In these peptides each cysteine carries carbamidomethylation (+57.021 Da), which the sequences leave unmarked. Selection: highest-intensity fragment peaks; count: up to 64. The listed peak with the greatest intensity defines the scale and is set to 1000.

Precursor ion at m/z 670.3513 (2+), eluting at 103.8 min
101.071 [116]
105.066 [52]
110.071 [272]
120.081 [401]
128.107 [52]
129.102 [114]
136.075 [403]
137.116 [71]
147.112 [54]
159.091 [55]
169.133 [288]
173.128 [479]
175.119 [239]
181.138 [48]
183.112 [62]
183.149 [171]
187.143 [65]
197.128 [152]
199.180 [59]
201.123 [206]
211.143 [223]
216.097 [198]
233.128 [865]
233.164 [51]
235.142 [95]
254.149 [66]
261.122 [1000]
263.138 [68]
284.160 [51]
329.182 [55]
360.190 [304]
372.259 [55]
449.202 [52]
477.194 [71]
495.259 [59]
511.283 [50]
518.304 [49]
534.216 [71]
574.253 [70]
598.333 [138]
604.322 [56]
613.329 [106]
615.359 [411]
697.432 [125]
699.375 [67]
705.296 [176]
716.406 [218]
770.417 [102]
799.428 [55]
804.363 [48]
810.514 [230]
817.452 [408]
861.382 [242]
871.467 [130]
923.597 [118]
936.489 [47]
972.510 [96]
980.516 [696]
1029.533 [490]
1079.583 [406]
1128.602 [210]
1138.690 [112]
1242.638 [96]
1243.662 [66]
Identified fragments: {"y1": 175.119, "y4": 518.304, "y5": 615.359, "y6": 716.406, "y7": 817.452, "y8": 980.516, "y9": 1079.583, "y10": 1242.638, "b2": 261.122, "b3": 360.190, "y5-NH3": 598.333, "y6-NH3": 699.375, "a2": 233.128, "YV-CO internal": 235.142, "YV internal": 263.138, "F immonium": 120.081, "Y immonium": 136.075}
Possible sequences:
#1 PYVYTTPPFVR (secure, 99%)
Modified residues: none; Calculated mass: 1338.6972 Da; Error: -6.8 ppm; Intensity explained: 50%; Taxon: Homo sapiens; Precursor neutral mass: 1338.688 Da; Residues the ladder does not order: P8-V10

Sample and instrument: Species of origin: Homo sapiens. Recorded for this sample: material: cultured cells; method: SILAC triplex (light, medium, heavy), Q Exactive HCD DDA; mixed cell types: embryonic stem cells, embryonic stem cell-derived MSC, bone marrow-derived MSC; extract: nuclear protein fraction; fraction: 12. Proteolytic enzyme: trypsin. Fragmentation = HCD.